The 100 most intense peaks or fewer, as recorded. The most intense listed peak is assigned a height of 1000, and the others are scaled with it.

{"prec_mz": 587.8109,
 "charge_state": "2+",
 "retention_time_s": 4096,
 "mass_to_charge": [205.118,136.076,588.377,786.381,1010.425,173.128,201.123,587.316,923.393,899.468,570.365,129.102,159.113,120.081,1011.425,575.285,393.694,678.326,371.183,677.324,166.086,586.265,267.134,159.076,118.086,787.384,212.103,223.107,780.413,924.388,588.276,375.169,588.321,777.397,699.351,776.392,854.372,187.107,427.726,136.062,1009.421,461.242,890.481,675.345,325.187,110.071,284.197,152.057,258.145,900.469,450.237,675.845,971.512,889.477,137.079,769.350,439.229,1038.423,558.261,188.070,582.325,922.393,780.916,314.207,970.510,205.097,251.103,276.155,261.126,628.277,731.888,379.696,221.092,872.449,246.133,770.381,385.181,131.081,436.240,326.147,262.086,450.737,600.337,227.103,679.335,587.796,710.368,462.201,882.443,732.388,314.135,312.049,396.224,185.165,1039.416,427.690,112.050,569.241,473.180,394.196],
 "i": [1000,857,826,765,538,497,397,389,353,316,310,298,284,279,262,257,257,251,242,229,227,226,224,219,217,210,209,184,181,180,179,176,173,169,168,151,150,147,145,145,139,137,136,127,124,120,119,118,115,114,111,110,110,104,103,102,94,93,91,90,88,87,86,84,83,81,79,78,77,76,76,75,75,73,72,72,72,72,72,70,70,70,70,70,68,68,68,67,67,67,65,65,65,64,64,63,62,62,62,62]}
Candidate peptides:
* TVLM(+15.99)NPNIASV (99%)
Modifications: oxidation on M4 | Chemical formula: C50H87N13O17S | Monoisotopic mass: 1173.6064 Da | Intensity explained: 31% | Protein match: Carbamoyl-phosphate synthase [ammonia], mitochondrial (CPS1, P31327) | Species: Homo sapiens | Observed mass: 1173.607 Da
What each peak is:
205.118: y2
786.381: b7
173.128: a2
201.123: b2
899.468: b8
575.285: b5
118.086: y1
787.384: b7 iso1
375.169: int(LM(+15.99)N)
187.107: y2-H2O
461.242: b4
325.187: int(PNI)
258.145: y3-H2O
900.469: b8 iso1
769.350: b7-NH3
439.229: int(NPNI)
558.261: b5-NH3
582.325: y6-H2O
314.207: b3
970.510: b9
276.155: y3
326.147: int(NPN)
600.337: y6
882.443: b8-NH3
396.224: int(PNIA)
473.180: int(M(+15.99)NPN)

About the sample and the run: The sample was taken from Homo sapiens. Sample conditions: extract: HLA-I bound peptides (immunoprecipitation). Protease digestion: not performed. Precursors were fragmented using HCD; instrument: Orbitrap Fusion Lumos.